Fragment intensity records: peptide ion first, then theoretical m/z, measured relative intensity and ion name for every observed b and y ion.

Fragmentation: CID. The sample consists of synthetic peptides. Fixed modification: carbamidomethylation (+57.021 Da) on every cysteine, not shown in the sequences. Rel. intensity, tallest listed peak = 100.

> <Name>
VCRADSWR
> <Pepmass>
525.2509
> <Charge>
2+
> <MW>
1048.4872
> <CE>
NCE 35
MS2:
175.1190 / 9 = y1; 244.1259 / 1 = b4^2+;
260.1064 / 3 = b2; 282.1323 / 1 = y4^2+;
345.1554 / 1 = b6^2+; 361.1983 / 4 = y2;
395.7014 / 7 = y6^2+; 416.2075 / 7 = b3;
438.1951 / 1 = b7^2+; 448.2303 / 97 = y3;
475.7167 / 4 = y7^2+; 487.2446 / 2 = b4;
563.2573 / 5 = y4; 602.2715 / 100 = b5;
634.2944 / 16 = y5; 689.3035 / 8 = b6;
790.3954 / 1 = y6; 875.3829 / 17 = b7;
950.4261 / 1 = y7
//

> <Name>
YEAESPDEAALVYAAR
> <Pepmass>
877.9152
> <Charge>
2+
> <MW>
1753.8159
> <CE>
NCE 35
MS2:
246.1561 / 1 = y2; 293.1132 / 7 = b2;
317.1932 / 6 = y3; 364.1503 / 7 = b3;
480.2565 / 37 = y4; 482.2665 / 1 = y9^2+;
493.1929 / 9 = b4; 539.7800 / 1 = y10^2+;
579.3250 / 20 = y5; 580.2249 / 13 = b5;
588.3064 / 7 = y11^2+; 631.8224 / 7 = y12^2+;
677.2777 / 1 = b6; 692.4090 / 12 = y6;
696.3437 / 2 = y13^2+; 731.8622 / 15 = y14^2+;
763.4461 / 20 = y7; 792.3046 / 4 = b7;
796.3835 / 2 = y15^2+; 834.4832 / 13 = y8;
921.3472 / 4 = b8; 963.5258 / 5 = y9;
992.3843 / 7 = b9; 1063.4215 / 6 = b10;
1078.5527 / 4 = y10; 1175.6055 / 100 = y11;
1176.5055 / 39 = b11; 1262.6376 / 49 = y12;
1275.5740 / 26 = b12; 1391.6802 / 8 = y13;
1438.6372 / 7 = b13; 1462.7173 / 7 = y14;
1509.6744 / 2 = b14; 1580.7115 / 2 = b15
//

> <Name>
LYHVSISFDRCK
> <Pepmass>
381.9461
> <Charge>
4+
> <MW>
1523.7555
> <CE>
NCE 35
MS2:
147.1128 / 1 = y1; 155.0864 / 1 = y3^3+;
193.4287 / 1 = y4^3+; 207.6104 / 1 = b3^2+;
232.1259 / 3 = y3^2+; 242.4515 / 1 = y5^3+;
257.1446 / 1 = b4^2+; 277.1547 / 1 = b2;
289.6394 / 1 = y4^2+; 307.1435 / 1 = y2;
309.1569 / 1 = y7^3+; 363.1736 / 3 = y5^2+;
371.1903 / 3 = y9^3+; 400.7187 / 1 = b7^2+;
406.6896 / 11 = y6^2+; 406.8804 / 11 = b10^3+;
414.2136 / 5 = b3; 416.8766 / 8 = y10^3+;
463.2317 / 8 = y7^2+; 463.2446 / 8 = y3;
471.2311 / 100 = y11^3+; 474.2529 / 1 = b8^2+;
506.7477 / 11 = y8^2+; 513.2820 / 1 = b4;
531.7664 / 1 = b9^2+; 556.2819 / 9 = y9^2+;
578.2715 / 1 = y4; 600.3140 / 2 = b5;
624.8113 / 1 = y10^2+; 706.3430 / 1 = y11^2+;
713.3981 / 1 = b6; 725.3399 / 1 = y5;
800.4301 / 1 = b7; 812.3719 / 1 = y6
//

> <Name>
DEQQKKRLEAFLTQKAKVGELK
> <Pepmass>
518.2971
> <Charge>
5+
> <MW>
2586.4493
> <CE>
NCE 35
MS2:
147.1128 / 1 = y1; 195.1234 / 2 = y3^2+;
225.1463 / 1 = y6^3+; 245.0768 / 7 = b2;
248.8253 / 1 = y7^3+; 253.1328 / 1 = b6^3+;
260.1969 / 36 = y2; 273.1683 / 8 = y5^2+;
305.1665 / 1 = b7^3+; 315.1481 / 1 = b5^2+;
334.2098 / 2 = y9^3+; 337.2158 / 2 = y6^2+;
342.8612 / 3 = b8^3+; 367.8924 / 11 = y10^3+;
372.7343 / 8 = y7^2+; 373.1354 / 7 = b3;
379.1956 / 1 = b6^2+; 385.8754 / 4 = b9^3+;
389.2395 / 5 = y3; 405.5871 / 15 = y11^3+;
409.5544 / 7 = b10^3+; 436.7818 / 24 = y8^2+;
446.2609 / 23 = y4; 457.2462 / 8 = b7^2+;
458.5772 / 21 = b11^3+; 496.2719 / 24 = b12^3+;
500.8111 / 20 = y9^2+; 501.1940 / 20 = b4;
521.3031 / 1 = y14^3+; 529.9545 / 13 = b13^3+;
545.3293 / 20 = y5; 551.3350 / 92 = y10^2+;
572.6407 / 9 = b14^3+; 578.3094 / 78 = b9^2+;
607.8770 / 47 = y11^2+; 613.8280 / 43 = b10^2+;
629.2889 / 9 = b5; 639.0181 / 7 = b16^3+;
653.7299 / 11 = y17^3+; 673.4243 / 17 = y6;
681.4112 / 20 = y12^2+; 681.7164 / 20 = b17^3+;
687.3622 / 100 = b11^2+; 714.7392 / 4 = b18^3+;
716.9297 / 3 = y13^2+; 739.1144 / 5 = y19^3+;
743.9042 / 52 = b12^2+; 744.4614 / 52 = y7;
757.3839 / 2 = b6; 776.7605 / 5 = b20^3+;
781.4510 / 2 = y14^2+; 781.8005 / 2 = y20^3+;
794.4281 / 6 = b13^2+; 814.4552 / 1 = b21^3+;
824.8148 / 2 = y21^3+; 837.9931 / 1 = y15^2+;
858.4574 / 7 = b14^2+; 872.5564 / 4 = y8;
922.5049 / 1 = b15^2+; 958.0234 / 2 = b16^2+;
1000.6149 / 1 = y9; 1022.0709 / 1 = b17^2+;
1071.6051 / 1 = b18^2+; 1100.1158 / 1 = b19^2+;
1155.6117 / 1 = b9; 1214.7467 / 1 = y11;
1226.6488 / 1 = b10; 1486.8013 / 1 = b12
//